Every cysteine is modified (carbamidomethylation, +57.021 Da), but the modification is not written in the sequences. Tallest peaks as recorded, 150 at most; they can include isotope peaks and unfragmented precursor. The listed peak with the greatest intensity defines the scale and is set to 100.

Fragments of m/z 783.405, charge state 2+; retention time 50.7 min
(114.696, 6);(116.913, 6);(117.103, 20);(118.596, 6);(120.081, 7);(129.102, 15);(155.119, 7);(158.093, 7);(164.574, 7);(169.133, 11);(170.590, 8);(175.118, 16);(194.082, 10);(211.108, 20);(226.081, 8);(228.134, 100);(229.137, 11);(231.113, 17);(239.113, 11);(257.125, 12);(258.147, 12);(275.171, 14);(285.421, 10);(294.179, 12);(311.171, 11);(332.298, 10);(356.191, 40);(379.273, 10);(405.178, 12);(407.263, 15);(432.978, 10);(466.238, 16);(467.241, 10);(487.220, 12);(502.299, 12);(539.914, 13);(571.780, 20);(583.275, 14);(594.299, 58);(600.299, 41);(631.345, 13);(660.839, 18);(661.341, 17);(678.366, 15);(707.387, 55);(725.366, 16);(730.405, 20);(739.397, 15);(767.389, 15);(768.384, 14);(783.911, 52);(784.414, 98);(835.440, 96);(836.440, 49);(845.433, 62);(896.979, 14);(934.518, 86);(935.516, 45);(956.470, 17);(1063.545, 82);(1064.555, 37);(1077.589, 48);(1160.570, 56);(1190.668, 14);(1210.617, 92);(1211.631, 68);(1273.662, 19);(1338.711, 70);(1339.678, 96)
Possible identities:
1. VQQFEVQLQQYR [confident, 99%]
Elemental formula: C70H108N20O21 | Backbone bonds with an ion: 9 of 11 | Precursor neutral mass: 1564.795 Da | Order not shown by the fragments: V1-Q2, Q10-Y11
Interpreted peaks:
| m/z | ion |
|---|---|
| 228.134 | b2 |
| 835.440 | y6 |
| 1210.617 | y9 |
| 934.518 | y7 |
| 1063.545 | y8 |
| 594.299 | y4 |
| 707.387 | y5 |
| 836.440 | y6 isotope |
| 935.516 | y7 isotope |
| 356.191 | b3 |
| 1064.555 | y8 isotope |
| 211.108 | b2-NH3 |
| 660.839 | y10-H2O 2+ |
| 661.341 | y10-H2O 2+ isotope |
| 175.118 | y1 |
| 725.366 | y11-NH3 2+ |
| 466.238 | y3 |
| 405.178 | QFE internal |
| 257.125 | QQ internal |
| 229.137 | b2 isotope |
| 467.241 | y3 isotope |
| 158.093 | y1-NH3 |
| 120.081 | immonium F |

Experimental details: The sample analysed here came from Homo sapiens. Method used for fragmentation: HCD.